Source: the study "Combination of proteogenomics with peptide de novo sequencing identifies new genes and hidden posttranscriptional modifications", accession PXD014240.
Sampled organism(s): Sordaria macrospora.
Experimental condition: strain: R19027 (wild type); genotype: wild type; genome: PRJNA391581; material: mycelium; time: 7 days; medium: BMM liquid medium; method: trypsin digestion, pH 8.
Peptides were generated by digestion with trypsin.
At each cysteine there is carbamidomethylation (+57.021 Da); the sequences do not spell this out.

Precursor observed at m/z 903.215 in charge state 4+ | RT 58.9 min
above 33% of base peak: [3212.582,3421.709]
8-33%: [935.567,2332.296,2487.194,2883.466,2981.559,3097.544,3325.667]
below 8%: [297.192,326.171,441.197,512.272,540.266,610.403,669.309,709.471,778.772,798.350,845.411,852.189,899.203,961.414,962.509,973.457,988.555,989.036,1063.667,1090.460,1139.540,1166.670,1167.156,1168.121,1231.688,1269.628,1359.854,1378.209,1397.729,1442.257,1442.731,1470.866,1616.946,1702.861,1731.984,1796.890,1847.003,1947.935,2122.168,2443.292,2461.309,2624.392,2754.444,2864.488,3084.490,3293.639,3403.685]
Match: STPLDDVEEYEPLFKDDEQPAKKPEVPLRPK (prob. 0.99)
Chemical formula: C162H253N39O54
Monoisotopic mass: 3608.8250 Da
Bonds covered: 15 of 30
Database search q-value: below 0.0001
Species: Sordaria macrospora
Stretches of unproven order: S1-T2, P3-D6, V7-E9, P12-L13, F14-K15, E18-Q19, P20-K22, P24-E25, L28-K31
Assignments: 610.403 y5; 709.471 y6; 935.567 y8; 1063.667 y9; 1359.854 y12; 1616.946 y14; 1731.984 y15; 1847.003 y16; 2122.168 y18; 2332.296 y20; 1166.670 y20^2+; 2461.309 y21; 2624.392 y22; 2981.559 y25; 3421.709 y29; 3097.544 b27; 297.192 y5-17^2+; 1470.866 y13-17; 2443.292 y21-18; 2864.488 y24-18; 3403.685 y29-18; 1702.861 y29-17^2+; 326.171 internal PLD; 441.197 internal PLDD; 540.266 internal PLDDV; 669.309 internal PLDDVE